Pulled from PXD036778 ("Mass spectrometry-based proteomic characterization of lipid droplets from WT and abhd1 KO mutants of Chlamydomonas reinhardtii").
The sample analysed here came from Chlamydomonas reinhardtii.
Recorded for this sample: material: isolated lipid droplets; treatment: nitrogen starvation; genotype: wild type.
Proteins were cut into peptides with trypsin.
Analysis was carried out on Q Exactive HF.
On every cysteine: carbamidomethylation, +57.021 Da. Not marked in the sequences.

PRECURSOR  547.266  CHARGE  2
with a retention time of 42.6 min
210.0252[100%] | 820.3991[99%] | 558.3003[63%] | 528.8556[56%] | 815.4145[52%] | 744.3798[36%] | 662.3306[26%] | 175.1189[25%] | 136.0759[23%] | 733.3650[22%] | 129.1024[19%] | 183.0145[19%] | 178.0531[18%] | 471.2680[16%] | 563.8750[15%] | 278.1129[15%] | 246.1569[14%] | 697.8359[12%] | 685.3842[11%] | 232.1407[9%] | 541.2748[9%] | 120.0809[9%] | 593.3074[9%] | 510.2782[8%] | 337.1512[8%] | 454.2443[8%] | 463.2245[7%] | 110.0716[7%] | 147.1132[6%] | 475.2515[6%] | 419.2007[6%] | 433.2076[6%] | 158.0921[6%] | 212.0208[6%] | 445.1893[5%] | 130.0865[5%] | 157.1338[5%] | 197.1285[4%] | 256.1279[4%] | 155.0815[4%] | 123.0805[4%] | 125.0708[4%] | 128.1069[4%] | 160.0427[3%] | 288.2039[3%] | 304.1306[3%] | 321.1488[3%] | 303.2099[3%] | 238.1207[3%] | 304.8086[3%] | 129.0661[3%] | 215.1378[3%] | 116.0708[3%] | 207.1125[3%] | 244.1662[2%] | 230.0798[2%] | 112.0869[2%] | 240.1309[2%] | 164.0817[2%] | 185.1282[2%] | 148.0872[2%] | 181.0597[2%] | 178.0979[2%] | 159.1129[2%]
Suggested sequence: SSVSAAVMDAR (confidence 0.95)
Monoisotopic mass: 1092.5234 Da
Share of listed intensity explained: 21%
From protein: SEC7 domain-containing protein (CHLRE_09g390319v5, A0A2K3DE29)
Residues: 421-431
Precursor neutral mass: 1092.517 Da
Stretches of unproven order: S1-V3, S4-A5, A6-D9
Fragment annotation:
210.0252[100%] <?> | 820.3991[99%] <y8> | 558.3003[63%] <?> | 528.8556[56%] <?> | 815.4145[52%] <?> | 744.3798[36%] <?> | 662.3306[26%] <y6> | 175.1189[25%] <y1> | 136.0759[23%] <?> | 733.3650[22%] <?> | 129.1024[19%] <?> | 183.0145[19%] <?> | 178.0531[18%] <?> | 471.2680[16%] <?> | 563.8750[15%] <?> | 278.1129[15%] <?> | 246.1569[14%] <y2> | 697.8359[12%] <?> | 685.3842[11%] <?> | 232.1407[9%] <?> | 541.2748[9%] <?> | 120.0809[9%] <?> | 593.3074[9%] <?> | 510.2782[8%] <?> | 337.1512[8%] <?> | 454.2443[8%] <?> | 463.2245[7%] <?> | 110.0716[7%] <?> | 147.1132[6%] <?> | 475.2515[6%] <?> | 419.2007[6%] <?> | 433.2076[6%] <?> | 158.0921[6%] <y1-NH3> | 212.0208[6%] <?> | 445.1893[5%] <?> | 130.0865[5%] <?> | 157.1338[5%] <?> | 197.1285[4%] <?> | 256.1279[4%] <b3-H2O> | 155.0815[4%] <?> | 123.0805[4%] <?> | 125.0708[4%] <?> | 128.1069[4%] <?> | 160.0427[3%] <?> | 288.2039[3%] <?> | 304.1306[3%] <?> | 321.1488[3%] <?> | 303.2099[3%] <?> | 238.1207[3%] <?> | 304.8086[3%] <?> | 129.0661[3%] <?> | 215.1378[3%] <?> | 116.0708[3%] <?> | 207.1125[3%] <?> | 244.1662[2%] <?> | 230.0798[2%] <?> | 112.0869[2%] <imm(R-NH3)> | 240.1309[2%] <?> | 164.0817[2%] <?> | 185.1282[2%] <?> | 148.0872[2%] <?> | 181.0597[2%] <?> | 178.0979[2%] <?> | 159.1129[2%] <?>